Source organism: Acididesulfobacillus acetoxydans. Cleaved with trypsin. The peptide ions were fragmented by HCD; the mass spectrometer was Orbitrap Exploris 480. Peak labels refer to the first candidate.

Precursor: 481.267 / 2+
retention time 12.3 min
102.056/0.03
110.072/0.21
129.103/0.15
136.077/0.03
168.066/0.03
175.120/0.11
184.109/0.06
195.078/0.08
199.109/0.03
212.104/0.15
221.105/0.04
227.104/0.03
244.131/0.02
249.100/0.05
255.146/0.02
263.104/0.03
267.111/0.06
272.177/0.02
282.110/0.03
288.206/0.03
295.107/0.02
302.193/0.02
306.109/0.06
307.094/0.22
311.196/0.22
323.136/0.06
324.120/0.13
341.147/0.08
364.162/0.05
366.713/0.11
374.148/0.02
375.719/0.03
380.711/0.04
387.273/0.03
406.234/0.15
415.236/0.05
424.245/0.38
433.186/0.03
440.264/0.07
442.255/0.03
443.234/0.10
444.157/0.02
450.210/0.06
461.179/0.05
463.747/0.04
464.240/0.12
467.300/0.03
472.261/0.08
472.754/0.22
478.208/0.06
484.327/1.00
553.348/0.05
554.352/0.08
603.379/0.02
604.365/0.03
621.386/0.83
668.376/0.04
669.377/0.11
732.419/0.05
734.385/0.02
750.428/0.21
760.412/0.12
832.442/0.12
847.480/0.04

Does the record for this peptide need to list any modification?
No, none to report.

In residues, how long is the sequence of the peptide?
Length: 8 residues.

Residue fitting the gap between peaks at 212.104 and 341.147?
For a gap of 129.043, the match is glutamate (E), with residue mass 129.043.

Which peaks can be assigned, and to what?
102.056,imm(E)
110.072,imm(H)
175.120,y1
184.109,a2
195.078,b2-17
199.109,internal-PE-28
212.104,b2
227.104,internal-PE
249.100,internal-EH-18
267.111,internal-EH
288.206,y2
311.196,y5(2+)
323.136,b3-18
324.120,b3-17
341.147,b3
364.162,internal-PEH
366.713,y6-18(2+)
375.719,y6(2+)
387.273,y3
415.236,y7-18(2+)
424.245,y7(2+)
450.210,a4
461.179,b4-17
467.300,y4-17
472.261,precursor-18(2+)
472.754,precursor-17(2+)
478.208,b4
484.327,y4
604.365,y5-17
621.386,y5
732.419,y6-18
750.428,y6
847.480,y7

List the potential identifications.
NPEHPVLR
P(correct): 99%

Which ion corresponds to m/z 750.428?
That's y6 at m/z 750.428, in other words the last 6 residues (EHPVLR), charge 1+.

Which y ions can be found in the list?
y1, y2, y3, y4, y5, y6 and y7.

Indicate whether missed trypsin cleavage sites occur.
It has none.